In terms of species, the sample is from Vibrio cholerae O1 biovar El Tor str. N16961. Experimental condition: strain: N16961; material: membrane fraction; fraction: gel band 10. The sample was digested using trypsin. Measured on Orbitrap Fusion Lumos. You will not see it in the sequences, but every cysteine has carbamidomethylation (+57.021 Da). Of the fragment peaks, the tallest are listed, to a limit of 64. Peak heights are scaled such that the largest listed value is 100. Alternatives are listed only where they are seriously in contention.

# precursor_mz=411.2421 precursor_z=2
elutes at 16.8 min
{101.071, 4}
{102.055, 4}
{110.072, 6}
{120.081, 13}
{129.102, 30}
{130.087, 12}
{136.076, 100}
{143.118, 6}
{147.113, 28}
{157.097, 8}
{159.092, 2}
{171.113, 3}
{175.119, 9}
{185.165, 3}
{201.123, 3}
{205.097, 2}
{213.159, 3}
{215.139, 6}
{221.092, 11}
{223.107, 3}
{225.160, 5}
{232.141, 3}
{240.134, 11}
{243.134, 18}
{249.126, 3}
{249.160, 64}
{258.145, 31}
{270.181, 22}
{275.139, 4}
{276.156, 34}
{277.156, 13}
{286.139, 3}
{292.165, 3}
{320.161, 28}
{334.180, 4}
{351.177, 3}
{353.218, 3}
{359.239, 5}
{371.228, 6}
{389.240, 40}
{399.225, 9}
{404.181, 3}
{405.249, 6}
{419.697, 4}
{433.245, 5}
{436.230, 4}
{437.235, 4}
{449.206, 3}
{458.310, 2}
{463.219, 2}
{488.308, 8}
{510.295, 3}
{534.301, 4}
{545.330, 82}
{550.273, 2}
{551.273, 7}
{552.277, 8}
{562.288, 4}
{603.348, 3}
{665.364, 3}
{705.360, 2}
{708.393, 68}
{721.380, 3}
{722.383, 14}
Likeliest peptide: IYGVLEK, 0.99
Chemical formula: C39H64N8O11 | Bond coverage: 6 of 6 | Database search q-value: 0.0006 | Species: Vibrio cholerae | Residues whose order the peaks leave open: none
Labelled peaks:
ion	m/z
y1	147.113
y2	276.156
y3	389.240
y4	488.308
y5	545.330
y6	708.393
b2	277.156
b3	334.180
b4	433.245
y1-H2O	129.102
y1-NH3	130.087
y2-H2O	258.145
y3-H2O	371.228
a2	249.160
a4	405.249
GV internal	157.097
VL-CO internal	185.165
VL internal	213.159
LE-CO internal	215.139
YG internal	221.092
LE internal	243.134
GVL internal	270.181
YGV internal	320.161
GVLE internal	399.225
E immonium	102.055
Y immonium	136.076